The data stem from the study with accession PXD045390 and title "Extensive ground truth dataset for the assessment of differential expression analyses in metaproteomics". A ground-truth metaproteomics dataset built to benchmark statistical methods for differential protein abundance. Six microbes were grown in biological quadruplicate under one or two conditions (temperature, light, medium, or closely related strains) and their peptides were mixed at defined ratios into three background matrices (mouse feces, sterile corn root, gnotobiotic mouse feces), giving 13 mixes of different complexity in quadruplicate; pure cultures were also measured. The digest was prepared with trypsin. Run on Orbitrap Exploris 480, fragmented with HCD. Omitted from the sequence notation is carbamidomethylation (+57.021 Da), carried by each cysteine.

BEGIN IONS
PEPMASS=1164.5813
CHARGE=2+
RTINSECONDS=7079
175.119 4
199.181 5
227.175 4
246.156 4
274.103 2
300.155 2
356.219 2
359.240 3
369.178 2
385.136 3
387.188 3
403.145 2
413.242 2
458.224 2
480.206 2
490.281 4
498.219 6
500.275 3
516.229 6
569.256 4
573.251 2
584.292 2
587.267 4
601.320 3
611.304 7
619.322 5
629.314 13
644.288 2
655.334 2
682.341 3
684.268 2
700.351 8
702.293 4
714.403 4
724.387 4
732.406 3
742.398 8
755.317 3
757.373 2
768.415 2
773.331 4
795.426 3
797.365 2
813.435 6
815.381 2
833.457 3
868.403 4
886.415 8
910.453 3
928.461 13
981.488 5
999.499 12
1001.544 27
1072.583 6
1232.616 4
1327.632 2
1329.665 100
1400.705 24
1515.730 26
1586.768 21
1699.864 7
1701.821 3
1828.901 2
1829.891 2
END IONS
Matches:
- LIEGSELADAPCAPATLEMLAR (0.99)
Chemical formula: C99H166N26O34S2
Calculated monoisotopic mass: 2327.1501 Da
Precursor mass error: -0.9 ppm
Bond coverage: 19 of 21
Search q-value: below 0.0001
Precursor neutral mass: 2327.148 Da
Fragment annotation: y_12+ 1329.665, y_9+ 1001.544, y_14+ 1515.730, y_13+ 1400.705, y_15+ 1586.768, b_6+ 629.314, b_9+ 928.461, b_10+ 999.499, b_7+ 742.398, b_6-H2O+ 611.304, y_16+ 1699.864, b_8+ 813.435, y_10+ 1072.583, b_10-H2O+ 981.488, a_2+ 199.181, y_5+ 619.322, b_2+ 227.175, y_2+ 246.156, y_4+ 490.281, y_1+ 175.119, y_11+ 1232.616, y_6-H2O+ 714.403, b_7-H2O+ 724.387, y_6+ 732.406, b_9-H2O+ 910.453, y_7+ 833.457, a_6+ 601.320, IEGS internal 387.188, b_8-H2O+ 795.426, b_5+ 500.275, y_3+ 359.240, EGSE internal 403.145, IEG internal 300.155, b_3+ 356.219, y_17+ iso1 1829.891, b_13+ 1327.632, y_17+ 1828.901, b_4+ 413.242, EGS internal 274.103